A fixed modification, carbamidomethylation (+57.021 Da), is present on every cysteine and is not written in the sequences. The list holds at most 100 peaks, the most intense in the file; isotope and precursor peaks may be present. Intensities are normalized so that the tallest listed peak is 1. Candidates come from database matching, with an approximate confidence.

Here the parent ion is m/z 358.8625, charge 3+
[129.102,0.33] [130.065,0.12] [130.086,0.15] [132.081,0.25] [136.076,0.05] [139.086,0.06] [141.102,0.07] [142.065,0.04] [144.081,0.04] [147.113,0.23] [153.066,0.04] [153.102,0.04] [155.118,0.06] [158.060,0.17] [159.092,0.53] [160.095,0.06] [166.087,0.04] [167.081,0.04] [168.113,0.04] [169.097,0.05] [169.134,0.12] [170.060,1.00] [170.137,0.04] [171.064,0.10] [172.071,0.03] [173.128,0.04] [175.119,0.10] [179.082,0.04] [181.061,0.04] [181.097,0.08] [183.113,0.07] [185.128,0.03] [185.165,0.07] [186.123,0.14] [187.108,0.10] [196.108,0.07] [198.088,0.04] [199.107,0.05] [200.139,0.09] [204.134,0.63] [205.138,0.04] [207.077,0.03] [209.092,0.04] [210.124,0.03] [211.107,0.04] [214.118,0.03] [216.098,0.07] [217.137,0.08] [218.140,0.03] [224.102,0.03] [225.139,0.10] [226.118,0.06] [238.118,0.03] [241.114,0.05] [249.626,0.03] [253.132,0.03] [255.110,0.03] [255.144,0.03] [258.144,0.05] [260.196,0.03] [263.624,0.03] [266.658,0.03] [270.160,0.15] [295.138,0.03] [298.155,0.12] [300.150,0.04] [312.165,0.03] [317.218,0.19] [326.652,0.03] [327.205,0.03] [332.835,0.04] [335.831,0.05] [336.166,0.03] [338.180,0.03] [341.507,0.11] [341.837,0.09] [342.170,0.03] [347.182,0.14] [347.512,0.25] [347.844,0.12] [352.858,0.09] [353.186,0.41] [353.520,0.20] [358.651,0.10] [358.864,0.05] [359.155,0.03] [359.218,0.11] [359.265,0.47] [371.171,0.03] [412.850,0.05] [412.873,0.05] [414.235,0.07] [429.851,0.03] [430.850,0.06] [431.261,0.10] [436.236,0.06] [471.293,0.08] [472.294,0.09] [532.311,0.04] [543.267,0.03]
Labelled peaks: 147.113 is y1, 204.134 is y2, 317.218 is y3, 431.261 is y4, 532.311 is y5, 266.658 is y5++, 543.267 is b5, 129.102 is y1-H2O, 130.086 is y1-NH3, 186.123 is y2-H2O, 187.108 is y2-NH3, 414.235 is y4-NH3, 258.144 is y5-NH3++, 436.236 is y9-NH3++, 298.155 is b2-NH3, 263.624 is b5-NH3++, 371.171 is b7-NH3++, 352.858 is precursor-H2O+++, 353.186 is precursor-NH3+++, 358.864 is precursor+++, 159.092 is Imm-W, 160.095 is Imm-W iso1, 205.138 is y2 iso1, 353.520 is precursor-NH3+++ iso1
Putative peptide: WKGGNTNIGK
P(correct): 0.99
Elemental formula: C47H75N15O14 | Theoretical neutral mass: 1073.5618 Da | Bond coverage: 5 of 9 | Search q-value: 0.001 | Precursor neutral mass: 1073.566 Da | Order not fixed by the main ion series: W1-N5

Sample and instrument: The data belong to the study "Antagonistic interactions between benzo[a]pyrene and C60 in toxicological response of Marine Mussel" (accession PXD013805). Derived from Mytilus galloprovincialis. Sample conditions: material: digestive gland. Protein digestion was performed with trypsin. MS used: LTQ Orbitrap Velos.